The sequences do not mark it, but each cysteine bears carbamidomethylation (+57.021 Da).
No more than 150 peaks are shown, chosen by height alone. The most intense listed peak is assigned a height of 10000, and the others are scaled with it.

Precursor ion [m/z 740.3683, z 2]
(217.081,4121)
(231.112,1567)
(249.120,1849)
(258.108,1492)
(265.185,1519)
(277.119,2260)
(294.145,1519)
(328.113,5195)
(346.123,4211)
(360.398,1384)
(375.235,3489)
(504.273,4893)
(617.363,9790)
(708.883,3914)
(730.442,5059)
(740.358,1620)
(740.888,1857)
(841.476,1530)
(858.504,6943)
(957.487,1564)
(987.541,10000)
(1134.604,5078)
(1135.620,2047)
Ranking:
#1 DTEFEQILETVR (0.99)
Modifications: none
Precursor error: -2.2 ppm
Matched intensity: 80%
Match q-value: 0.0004
Source protein: Biotin synthase (bioB, B1XNE1)
Location: 151-162
Neutral mass: 1478.722 Da
Order not shown by the fragments: D1-T2, T10-R12
Ions assigned: b2 = 217.081, internal EF-CO = 249.120, internal EQ = 258.108, internal EF = 277.119, b3-H2O = 328.113, b3 = 346.123, y3 = 375.235, y4 = 504.273, y5 = 617.363, y6 = 730.442, y7-NH3 = 841.476, y7 = 858.504, y8 = 987.541, y9 = 1134.604

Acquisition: The study covers Synechococcus sp. and Picosynechococcus sp. PCC 7002. APEX2 proximity labelling was used to map the thylakoid lumen proteome of the cyanobacterium Synechococcus sp. PCC 7002. Biotinylated proteins from cells expressing lumen-targeted PsbU-APEX2 were compared with those from cells expressing cytoplasmic GFP-APEX2 (two independent samples each) by label-free proteomics. Experimental condition: strain: PCC 7002; material: cells; medium: A+ medium, 37 °C, continuous light; treatment: biotin-phenol 2.5 mM 30 min then H2O2 10 mM 1 min (APEX2 labelling); extract: streptavidin enrichment of biotinylated proteins, on-bead trypsin digest. The peptides result from digestion with trypsin. The data come from Q Exactive HF-X. Charge deconvolution was applied to those fragments whose charge was readable.